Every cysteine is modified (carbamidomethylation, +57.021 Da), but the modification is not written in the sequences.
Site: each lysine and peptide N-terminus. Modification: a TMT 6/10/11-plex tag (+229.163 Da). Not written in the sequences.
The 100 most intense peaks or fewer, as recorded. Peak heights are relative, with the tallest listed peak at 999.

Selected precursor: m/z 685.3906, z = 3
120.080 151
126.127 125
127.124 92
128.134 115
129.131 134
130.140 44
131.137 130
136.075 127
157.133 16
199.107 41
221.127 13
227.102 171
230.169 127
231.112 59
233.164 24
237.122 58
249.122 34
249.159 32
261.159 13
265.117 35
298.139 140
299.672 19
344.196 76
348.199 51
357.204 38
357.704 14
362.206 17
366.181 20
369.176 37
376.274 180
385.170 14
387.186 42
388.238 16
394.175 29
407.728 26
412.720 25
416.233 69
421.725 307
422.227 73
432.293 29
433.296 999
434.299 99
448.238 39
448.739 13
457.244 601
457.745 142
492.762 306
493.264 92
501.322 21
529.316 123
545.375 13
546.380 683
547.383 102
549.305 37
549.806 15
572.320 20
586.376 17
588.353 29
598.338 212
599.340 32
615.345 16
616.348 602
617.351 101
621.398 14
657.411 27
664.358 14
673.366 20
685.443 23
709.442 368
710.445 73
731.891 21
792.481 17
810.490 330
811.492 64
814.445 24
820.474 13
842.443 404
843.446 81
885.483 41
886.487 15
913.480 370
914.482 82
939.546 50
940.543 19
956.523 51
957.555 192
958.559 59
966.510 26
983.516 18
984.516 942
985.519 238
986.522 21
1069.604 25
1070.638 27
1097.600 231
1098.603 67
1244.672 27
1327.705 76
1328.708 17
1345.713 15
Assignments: [(120.08, "imm F"), (126.13, "reporter"), (127.12, "reporter"), (128.13, "reporter"), (129.13, "reporter"), (130.14, "reporter"), (131.14, "reporter"), (136.08, "imm Y"), (199.11, "int(PE-28)"), (221.13, "int(FT-28)"), (227.10, "int(PE)"), (230.17, "intact tag"), (231.11, "int(FT-18)"), (233.16, "int(LF-28)"), (237.12, "int(TY-28)"), (249.12, "int(FT)"), (261.16, "int(LF)"), (265.12, "int(TY)"), (298.14, "int(PEA)"), (344.20, "int(LFT-18)"), (362.21, "int(LFT)"), (369.18, "int(PEAA)"), (376.27, "y1"), (385.17, "int(SPEA)"), (388.24, "a2"), (416.23, "b2"), (433.30, "y2"), (434.30, "y2 M+1"), (501.32, "a3"), (529.32, "b3"), (546.38, "y3"), (547.38, "y3 M+1"), (588.35, "a4"), (598.34, "b4-18"), (599.34, "b4-18 M+1"), (616.35, "b4"), (617.35, "b4 M+1"), (709.44, "y4"), (710.45, "y4 M+1"), (792.48, "y5-18"), (810.49, "y5"), (811.49, "y5 M+1"), (814.45, "a6"), (842.44, "b6"), (843.45, "b6 M+1"), (885.48, "a7"), (886.49, "a7 M+1"), (913.48, "b7"), (914.48, "b7 M+1"), (939.55, "y6-18"), (940.54, "y6-18 M+1"), (956.52, "a8"), (957.56, "y6"), (958.56, "y6 M+1"), (966.51, "b8-18"), (984.52, "b8"), (985.52, "b8 M+1"), (986.52, "b8 M+2"), (1069.60, "a9"), (1070.64, "y7"), (1097.60, "b9"), (1098.60, "b9 M+1"), (1244.67, "b10"), (1327.71, "b11-18"), (1328.71, "b11-18 M+1"), (1345.71, "b11")]
Top candidate: GELSPEAALFTYIGK
Certainty: 99%
Bonds covered: 12 of 14
Precursor neutral mass: 2053.150 Da
Residues whose order the peaks leave open: G1-E2, P5-E6

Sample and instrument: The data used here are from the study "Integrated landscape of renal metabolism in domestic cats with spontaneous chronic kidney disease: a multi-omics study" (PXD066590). Source species: Felis catus. Sample details: material: kidney cortex. Protease used: trypsin. Acquired on Orbitrap Fusion Lumos.